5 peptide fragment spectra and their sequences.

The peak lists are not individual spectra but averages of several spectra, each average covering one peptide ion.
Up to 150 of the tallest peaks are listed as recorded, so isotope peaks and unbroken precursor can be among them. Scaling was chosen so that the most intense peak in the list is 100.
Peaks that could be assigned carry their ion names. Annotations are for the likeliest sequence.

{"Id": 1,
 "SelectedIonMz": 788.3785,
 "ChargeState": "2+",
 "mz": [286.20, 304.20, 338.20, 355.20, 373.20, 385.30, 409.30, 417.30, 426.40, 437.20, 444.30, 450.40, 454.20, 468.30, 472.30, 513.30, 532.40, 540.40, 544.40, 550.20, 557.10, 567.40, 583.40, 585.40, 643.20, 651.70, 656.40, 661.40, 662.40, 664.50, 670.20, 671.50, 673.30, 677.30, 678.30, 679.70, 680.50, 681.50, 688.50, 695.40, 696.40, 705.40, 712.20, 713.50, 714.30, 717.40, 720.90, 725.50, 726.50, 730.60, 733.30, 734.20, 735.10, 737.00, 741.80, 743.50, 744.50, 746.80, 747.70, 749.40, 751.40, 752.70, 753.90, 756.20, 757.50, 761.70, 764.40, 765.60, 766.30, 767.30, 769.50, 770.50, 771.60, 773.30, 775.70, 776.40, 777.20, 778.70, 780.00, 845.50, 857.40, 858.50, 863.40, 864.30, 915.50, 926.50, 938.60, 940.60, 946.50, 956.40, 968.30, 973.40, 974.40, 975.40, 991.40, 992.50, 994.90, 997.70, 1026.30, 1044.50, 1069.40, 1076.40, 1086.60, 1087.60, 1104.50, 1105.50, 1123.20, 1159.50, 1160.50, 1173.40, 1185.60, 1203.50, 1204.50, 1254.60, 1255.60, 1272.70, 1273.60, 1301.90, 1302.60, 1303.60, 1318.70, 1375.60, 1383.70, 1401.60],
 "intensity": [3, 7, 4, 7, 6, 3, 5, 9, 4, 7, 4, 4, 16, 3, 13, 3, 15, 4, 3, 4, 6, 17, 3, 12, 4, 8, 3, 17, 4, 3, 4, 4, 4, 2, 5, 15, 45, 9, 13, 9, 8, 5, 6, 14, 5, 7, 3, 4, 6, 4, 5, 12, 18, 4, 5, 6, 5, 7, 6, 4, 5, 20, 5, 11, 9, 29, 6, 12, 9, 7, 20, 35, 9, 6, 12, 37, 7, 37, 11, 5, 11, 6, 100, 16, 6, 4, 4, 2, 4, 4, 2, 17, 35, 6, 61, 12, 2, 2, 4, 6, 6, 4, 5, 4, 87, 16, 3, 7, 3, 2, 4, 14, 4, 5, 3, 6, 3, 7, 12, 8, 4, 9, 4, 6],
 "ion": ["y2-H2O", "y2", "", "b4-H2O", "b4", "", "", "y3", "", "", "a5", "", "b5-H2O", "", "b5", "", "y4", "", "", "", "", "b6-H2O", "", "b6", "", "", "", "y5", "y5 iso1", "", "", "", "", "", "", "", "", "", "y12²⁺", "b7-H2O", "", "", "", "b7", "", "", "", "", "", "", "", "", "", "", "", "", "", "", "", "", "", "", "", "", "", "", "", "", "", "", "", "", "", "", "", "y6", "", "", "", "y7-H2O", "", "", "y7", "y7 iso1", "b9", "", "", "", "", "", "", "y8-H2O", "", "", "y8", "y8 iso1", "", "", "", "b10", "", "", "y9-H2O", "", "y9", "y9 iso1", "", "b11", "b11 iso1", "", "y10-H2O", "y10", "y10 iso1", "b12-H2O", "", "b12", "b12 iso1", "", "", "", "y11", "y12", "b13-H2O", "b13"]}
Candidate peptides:
  SLGDVLQSDEDIER: 99%

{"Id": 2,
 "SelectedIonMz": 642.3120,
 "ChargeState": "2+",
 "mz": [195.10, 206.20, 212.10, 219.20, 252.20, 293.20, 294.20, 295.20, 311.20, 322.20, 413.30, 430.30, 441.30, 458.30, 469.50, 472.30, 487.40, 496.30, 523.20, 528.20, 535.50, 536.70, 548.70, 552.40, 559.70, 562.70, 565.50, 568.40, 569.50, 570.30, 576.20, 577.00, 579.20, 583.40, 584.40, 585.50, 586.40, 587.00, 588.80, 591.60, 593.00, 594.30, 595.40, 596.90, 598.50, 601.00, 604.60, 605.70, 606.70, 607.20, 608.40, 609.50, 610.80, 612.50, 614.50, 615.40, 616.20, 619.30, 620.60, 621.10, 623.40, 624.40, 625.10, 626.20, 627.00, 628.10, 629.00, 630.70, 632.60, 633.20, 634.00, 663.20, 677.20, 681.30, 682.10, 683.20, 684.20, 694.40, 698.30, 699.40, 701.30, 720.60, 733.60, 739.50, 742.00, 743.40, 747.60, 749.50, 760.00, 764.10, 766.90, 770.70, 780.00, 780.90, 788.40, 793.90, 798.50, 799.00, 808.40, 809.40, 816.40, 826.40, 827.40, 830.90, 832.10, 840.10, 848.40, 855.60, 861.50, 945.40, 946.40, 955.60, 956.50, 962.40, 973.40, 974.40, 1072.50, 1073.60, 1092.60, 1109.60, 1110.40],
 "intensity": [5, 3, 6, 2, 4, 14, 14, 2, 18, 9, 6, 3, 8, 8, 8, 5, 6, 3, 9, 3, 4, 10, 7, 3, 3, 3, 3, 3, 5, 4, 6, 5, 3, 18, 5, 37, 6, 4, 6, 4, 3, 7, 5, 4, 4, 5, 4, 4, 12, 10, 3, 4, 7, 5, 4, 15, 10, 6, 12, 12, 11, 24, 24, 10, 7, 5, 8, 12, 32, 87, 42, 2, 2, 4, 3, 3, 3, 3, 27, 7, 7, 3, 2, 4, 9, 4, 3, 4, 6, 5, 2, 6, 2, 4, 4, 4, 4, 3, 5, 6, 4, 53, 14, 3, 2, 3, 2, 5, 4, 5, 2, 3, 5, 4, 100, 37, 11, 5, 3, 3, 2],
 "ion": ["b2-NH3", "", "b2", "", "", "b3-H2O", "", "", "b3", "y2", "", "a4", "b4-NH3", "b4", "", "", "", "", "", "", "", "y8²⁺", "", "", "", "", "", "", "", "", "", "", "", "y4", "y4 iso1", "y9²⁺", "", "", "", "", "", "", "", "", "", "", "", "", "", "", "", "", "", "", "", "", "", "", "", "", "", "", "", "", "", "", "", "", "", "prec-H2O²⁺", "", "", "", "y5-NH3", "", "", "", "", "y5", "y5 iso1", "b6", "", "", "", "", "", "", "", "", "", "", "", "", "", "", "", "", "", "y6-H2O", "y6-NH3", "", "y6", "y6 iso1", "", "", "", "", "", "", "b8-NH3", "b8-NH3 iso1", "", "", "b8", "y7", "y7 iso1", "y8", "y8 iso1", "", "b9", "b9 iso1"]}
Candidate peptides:
  NPVFQDNFFR: 99%

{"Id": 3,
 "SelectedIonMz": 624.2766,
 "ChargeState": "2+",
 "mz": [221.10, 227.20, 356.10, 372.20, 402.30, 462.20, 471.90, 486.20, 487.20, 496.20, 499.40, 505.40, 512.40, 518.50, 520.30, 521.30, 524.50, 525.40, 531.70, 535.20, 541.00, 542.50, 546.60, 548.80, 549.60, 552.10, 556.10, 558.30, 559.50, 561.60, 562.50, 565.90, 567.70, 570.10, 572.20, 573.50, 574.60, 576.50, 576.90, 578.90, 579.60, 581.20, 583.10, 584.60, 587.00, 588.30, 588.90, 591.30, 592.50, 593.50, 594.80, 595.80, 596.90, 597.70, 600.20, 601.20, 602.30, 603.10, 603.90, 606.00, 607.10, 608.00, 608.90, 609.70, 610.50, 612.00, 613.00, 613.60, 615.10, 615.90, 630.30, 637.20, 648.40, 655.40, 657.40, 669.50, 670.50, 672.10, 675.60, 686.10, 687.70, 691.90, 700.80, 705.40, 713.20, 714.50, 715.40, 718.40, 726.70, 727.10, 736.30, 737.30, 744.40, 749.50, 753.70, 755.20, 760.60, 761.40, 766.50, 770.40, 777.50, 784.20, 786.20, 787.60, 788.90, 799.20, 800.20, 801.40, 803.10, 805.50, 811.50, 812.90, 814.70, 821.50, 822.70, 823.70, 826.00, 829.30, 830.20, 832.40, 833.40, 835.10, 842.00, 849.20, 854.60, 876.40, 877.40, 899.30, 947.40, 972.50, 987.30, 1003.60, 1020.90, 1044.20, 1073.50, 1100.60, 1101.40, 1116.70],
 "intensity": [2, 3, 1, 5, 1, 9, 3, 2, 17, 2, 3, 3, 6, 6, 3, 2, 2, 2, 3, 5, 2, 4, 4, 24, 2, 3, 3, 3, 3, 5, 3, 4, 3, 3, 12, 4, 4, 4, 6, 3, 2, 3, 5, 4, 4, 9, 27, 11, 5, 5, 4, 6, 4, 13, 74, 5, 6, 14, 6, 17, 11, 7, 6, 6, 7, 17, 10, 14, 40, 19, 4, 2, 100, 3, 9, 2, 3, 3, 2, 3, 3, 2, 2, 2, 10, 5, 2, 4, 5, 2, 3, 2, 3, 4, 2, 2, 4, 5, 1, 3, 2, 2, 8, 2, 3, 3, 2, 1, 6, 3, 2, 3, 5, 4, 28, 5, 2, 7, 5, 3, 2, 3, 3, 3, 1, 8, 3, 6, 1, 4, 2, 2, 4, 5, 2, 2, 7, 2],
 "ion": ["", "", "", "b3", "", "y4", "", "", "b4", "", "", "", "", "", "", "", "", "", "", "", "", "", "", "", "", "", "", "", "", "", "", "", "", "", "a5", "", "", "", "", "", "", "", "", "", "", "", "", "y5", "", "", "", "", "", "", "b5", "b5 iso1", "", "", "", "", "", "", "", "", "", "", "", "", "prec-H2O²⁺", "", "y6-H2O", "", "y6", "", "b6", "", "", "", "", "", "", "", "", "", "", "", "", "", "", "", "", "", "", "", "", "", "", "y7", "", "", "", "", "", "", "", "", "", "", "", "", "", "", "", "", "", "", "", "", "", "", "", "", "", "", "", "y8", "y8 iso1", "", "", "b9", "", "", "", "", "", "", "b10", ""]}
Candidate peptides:
  Q[-17.0265]IM[+15.9949]DLGEDAEK: 99%

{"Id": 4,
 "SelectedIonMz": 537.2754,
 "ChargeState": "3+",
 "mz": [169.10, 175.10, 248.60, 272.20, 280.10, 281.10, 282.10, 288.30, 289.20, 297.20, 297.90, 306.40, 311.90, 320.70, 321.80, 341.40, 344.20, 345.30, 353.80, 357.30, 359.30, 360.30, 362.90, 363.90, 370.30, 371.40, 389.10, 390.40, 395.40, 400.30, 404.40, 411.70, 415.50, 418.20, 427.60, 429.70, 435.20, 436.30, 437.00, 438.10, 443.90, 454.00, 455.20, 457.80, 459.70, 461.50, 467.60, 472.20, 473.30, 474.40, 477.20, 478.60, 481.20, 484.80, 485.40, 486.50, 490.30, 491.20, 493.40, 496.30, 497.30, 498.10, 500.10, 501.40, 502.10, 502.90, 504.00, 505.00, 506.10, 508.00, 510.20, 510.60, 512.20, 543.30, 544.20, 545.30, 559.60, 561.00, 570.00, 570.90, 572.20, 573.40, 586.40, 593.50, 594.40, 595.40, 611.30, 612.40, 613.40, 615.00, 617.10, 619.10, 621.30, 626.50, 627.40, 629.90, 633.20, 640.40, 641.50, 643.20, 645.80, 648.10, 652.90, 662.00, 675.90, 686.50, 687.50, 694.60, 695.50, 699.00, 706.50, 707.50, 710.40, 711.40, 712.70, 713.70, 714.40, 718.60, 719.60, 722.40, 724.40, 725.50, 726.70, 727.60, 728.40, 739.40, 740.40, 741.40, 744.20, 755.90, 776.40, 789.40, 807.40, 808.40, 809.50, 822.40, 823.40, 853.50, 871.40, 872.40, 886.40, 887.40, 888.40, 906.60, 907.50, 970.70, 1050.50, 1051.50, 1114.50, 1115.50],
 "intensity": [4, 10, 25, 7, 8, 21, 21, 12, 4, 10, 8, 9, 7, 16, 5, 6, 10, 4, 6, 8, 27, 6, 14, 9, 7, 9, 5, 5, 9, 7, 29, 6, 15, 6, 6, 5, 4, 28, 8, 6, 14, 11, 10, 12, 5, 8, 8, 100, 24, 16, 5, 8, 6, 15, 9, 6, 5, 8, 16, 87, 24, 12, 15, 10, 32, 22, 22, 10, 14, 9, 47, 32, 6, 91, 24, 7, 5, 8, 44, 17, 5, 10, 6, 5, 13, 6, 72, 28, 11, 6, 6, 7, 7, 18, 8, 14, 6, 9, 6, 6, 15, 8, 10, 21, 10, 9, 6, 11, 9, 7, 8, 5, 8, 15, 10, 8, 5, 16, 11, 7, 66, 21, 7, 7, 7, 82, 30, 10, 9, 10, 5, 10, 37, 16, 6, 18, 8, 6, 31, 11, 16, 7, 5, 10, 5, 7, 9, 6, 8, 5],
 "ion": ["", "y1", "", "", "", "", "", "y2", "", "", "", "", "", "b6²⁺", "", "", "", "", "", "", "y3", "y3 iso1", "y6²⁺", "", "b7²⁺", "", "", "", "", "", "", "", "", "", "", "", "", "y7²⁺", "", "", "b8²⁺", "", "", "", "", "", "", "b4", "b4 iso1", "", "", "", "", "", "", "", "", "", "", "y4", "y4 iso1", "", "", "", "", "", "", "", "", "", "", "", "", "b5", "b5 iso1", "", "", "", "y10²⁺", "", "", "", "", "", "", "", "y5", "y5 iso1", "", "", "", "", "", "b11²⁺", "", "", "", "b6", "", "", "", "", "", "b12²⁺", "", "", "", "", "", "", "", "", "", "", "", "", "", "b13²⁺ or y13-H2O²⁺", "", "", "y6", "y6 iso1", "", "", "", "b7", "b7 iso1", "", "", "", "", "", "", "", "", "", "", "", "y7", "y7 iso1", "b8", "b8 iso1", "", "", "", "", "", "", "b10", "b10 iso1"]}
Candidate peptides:
  RAEDAPVM[+15.9949]IDHAIR: 99%

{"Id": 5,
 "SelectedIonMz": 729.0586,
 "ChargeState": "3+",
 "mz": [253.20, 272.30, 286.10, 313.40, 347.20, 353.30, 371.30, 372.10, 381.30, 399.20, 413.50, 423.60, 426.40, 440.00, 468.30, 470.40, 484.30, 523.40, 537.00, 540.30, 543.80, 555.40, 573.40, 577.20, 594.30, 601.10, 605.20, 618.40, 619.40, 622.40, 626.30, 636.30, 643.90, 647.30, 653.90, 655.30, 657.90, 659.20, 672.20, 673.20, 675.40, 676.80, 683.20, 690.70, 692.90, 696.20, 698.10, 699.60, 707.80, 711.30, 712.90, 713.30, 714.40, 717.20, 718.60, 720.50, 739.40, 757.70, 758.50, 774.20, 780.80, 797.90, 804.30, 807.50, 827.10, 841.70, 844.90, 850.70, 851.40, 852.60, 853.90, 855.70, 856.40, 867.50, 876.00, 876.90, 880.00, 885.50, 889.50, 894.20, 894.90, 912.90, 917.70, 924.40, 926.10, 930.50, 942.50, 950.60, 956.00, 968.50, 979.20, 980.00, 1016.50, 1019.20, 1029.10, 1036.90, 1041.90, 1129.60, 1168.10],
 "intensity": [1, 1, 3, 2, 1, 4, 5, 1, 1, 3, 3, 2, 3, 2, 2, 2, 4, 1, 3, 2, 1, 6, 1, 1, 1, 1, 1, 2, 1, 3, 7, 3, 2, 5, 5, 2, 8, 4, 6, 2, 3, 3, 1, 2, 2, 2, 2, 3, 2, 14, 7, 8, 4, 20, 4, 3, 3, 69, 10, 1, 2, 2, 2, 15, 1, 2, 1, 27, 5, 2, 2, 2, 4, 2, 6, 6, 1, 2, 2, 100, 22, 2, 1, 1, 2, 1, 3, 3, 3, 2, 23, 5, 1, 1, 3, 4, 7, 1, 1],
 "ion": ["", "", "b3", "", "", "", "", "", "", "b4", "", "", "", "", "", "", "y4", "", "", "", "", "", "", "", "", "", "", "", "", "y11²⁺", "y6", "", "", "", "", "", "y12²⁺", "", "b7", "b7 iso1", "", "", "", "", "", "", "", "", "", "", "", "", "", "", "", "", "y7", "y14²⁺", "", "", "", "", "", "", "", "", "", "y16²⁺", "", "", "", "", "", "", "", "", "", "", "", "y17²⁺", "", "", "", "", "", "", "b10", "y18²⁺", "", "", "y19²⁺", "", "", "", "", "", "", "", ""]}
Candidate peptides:
  LDGLSSVAQADLYILAAHATR: 99%

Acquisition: Species of origin: Schizosaccharomyces pombe. Fragmentation by CID. Fragments were measured at unit resolution, so match them within 0.5 m/z.